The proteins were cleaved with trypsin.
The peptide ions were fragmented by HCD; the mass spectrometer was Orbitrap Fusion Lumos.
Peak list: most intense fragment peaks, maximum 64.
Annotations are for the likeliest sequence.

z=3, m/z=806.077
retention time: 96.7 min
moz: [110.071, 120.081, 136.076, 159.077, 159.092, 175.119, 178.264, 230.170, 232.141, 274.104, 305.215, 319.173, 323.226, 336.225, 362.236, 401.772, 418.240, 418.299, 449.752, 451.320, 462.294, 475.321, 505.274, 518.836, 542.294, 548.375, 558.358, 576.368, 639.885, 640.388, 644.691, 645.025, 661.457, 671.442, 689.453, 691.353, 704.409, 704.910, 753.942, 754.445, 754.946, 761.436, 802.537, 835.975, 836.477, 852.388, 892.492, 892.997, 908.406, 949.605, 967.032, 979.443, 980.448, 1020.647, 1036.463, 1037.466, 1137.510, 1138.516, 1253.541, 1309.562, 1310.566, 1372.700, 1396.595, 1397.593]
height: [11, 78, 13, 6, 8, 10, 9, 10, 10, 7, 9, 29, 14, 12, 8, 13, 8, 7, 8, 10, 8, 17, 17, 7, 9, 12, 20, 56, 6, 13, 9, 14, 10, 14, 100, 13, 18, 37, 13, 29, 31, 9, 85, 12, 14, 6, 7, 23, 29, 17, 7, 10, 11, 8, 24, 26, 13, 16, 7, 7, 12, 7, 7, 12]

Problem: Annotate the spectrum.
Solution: y1 = 175.119, y2 = 232.141, y3 = 319.173, y4 = 418.240, y5 = 505.274, y6 = 691.353, y8 = 908.406, y9 = 979.443, y10 = 1036.463, y11 = 1137.510, y13 = 1309.562, y14 = 1396.595, b1 = 362.236, b2 = 475.321, b3 = 576.368, b4 = 689.453, b5 = 802.537, b6 = 949.605, b7 = 1020.647, b3-H2O = 558.358, b4-H2O = 671.442, a3 = 548.375, a4 = 661.457, internal AS = 159.077, internal GDT = 274.104, imm(F) = 120.081, imm(W) = 159.092, whole tag = 305.215, y9 M+1 = 980.448, y10 M+1 = 1037.466, y11 M+1 = 1138.516, y14 M+1 = 1397.593

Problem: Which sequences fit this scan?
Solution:
#1 [TMTpro]-GLTLLFASGDTGAGC[Carbamidomethyl]WSVSGR (confidence 90%)